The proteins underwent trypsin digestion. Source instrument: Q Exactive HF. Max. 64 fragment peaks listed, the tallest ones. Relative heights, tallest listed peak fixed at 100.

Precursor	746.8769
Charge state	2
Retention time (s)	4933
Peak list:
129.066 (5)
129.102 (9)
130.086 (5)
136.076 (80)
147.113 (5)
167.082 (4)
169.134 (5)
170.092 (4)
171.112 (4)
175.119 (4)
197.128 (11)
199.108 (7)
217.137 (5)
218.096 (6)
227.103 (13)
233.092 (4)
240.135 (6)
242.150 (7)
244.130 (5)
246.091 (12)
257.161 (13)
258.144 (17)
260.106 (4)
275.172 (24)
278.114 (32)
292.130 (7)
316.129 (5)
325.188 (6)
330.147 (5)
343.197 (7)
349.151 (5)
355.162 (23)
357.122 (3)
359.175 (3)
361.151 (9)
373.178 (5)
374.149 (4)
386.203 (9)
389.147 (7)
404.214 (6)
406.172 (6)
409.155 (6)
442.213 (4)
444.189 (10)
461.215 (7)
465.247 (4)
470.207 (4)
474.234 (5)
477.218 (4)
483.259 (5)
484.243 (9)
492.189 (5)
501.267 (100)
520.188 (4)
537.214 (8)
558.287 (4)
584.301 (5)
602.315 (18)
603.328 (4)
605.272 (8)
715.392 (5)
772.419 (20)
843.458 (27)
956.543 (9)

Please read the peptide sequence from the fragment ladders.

Neutral precursor mass: 1491.739 Da, from m/z 746.8769 at charge 2+.

Stepping through the y ions from the C-terminus, beginning from water plus a proton (19.018):
y1 147.113: +128.095 = K
y2 275.172: +128.059 = Q
y3 404.214: +129.042 = E
y4 501.267: +97.053 = P
y5 602.315: +101.048 = T
y7 772.419: +170.104 = a gap that fits A + V, or G + L/I (order open)
y8 843.458: +71.039 = A
y9 956.543: +113.085 = L/I
Delta mass, final y ion to intact peptide (MH+): 536.20 = a gap of unknown composition

b ladder, read from the N-terminal end, beginning with a proton (1.007):
b? 129.066: +128.059 = a gap that fits Q, or A + G (order open)
b? 292.130: +163.064 = Y
b? 406.172: +114.042 = N
b? 537.214: +131.042 = M

Sequence with mass gaps: <gap 128.059>YNMLA<gap 170.104>TPEQK. L stands for leucine or isoleucine, which have the same mass.

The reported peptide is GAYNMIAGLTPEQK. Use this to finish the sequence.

GA weighs 128.059, for the gap of 128.059.
GL weighs 170.106, for the gap of 170.104.
Peptide mass: 1491.739 Da (calculated).

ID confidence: 0.99
Peak labels:
m/z 501.267: y4
m/z 136.076: imm Y
m/z 278.114: int(YN)
m/z 843.458: y8
m/z 275.172: y2
m/z 355.162: int(PEQ)
m/z 772.419: y7
m/z 602.315: y5
m/z 258.144: y2-17
m/z 227.103: int(PE)
m/z 257.161: y2-18
m/z 246.091: int(NM)
m/z 484.243: y4-17
m/z 386.203: y3-18
m/z 956.543: y9
m/z 129.102: y1-18
m/z 537.214: b5
m/z 343.197: int(AGLT)
m/z 292.130: b3
m/z 242.150: int(IAG)
m/z 389.147: b4-17
m/z 199.108: int(TP)
m/z 404.214: y3
m/z 406.172: b4
m/z 409.155: int(YNM)
m/z 218.096: int(NM-28)
m/z 147.113: y1
m/z 130.086: y1-17
m/z 483.259: y4-18
m/z 349.151: int(AYN)
m/z 584.301: y5-18
m/z 129.066: b2
m/z 520.188: b5-17
m/z 171.112: int(GL)
m/z 359.175: int(NMI)